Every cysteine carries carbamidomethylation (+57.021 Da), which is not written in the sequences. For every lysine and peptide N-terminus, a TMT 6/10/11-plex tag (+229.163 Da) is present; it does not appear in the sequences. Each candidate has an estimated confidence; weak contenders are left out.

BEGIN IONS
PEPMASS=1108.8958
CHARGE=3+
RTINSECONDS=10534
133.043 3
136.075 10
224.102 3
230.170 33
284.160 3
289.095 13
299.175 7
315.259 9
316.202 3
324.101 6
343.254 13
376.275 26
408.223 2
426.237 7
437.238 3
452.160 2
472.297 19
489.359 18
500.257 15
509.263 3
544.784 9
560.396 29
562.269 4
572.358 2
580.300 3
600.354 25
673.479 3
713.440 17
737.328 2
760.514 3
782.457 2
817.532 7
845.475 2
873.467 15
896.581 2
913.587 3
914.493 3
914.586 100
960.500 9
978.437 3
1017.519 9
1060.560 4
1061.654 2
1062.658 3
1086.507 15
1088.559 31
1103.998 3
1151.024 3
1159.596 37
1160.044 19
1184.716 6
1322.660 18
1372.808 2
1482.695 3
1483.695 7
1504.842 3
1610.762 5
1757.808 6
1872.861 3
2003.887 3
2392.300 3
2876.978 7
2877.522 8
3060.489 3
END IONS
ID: IEQLCSGAAYCQFMDM[+15.9949]LFPGSIALK (prob. 80%); else IEQLCSGAAYCQFM[+15.9949]DMLFPGSIALK (prob. 5%)
Precursor neutral mass: 3323.666 Da
Assigned peaks, taking the likeliest candidate: [(133.043, "immonium C(cam)"), (136.075, "immonium Y"), (230.170, "tag ion"), (289.095, "int(CQ)"), (315.259, "a(1)"), (324.101, "int(YC)"), (343.254, "b(1)"), (376.275, "y(1)"), (426.237, "int(PGSIA)"), (452.160, "int(YCQ)"), (472.297, "b(2)"), (489.359, "y(2)"), (560.396, "y(3)"), (572.358, "a(3)"), (600.354, "b(3)"), (673.479, "y(4)"), (713.440, "b(4)"), (760.514, "y(5)"), (817.532, "y(6)"), (845.475, "a(5)"), (873.467, "b(5)"), (896.581, "y(7)-H2O"), (914.586, "y(7)"), (960.500, "b(6)"), (1017.519, "b(7)"), (1060.560, "a(8)"), (1061.654, "y(8)"), (1062.658, "y(8) isotope"), (1088.559, "b(8)"), (1159.596, "b(9)"), (1322.660, "b(10)"), (1372.808, "y(11)-CH4SO"), (1482.695, "b(11)"), (1610.762, "b(12)"), (1757.808, "b(13)"), (2003.887, "b(15)")]

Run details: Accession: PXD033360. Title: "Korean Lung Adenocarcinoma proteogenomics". The sample was sourced from Homo sapiens. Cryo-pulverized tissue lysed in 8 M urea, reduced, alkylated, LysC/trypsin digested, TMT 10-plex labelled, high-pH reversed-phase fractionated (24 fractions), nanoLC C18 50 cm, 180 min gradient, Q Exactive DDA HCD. The sample: material: lung tissue; clinical group: never-smoker lung adenocarcinoma without EGFR or ALK alteration; extract: tryptic peptides, high-pH reversed-phase fraction, global proteome; fraction: 23. Digestion protease: trypsin. Spectra from Q Exactive, fragmentation method HCD.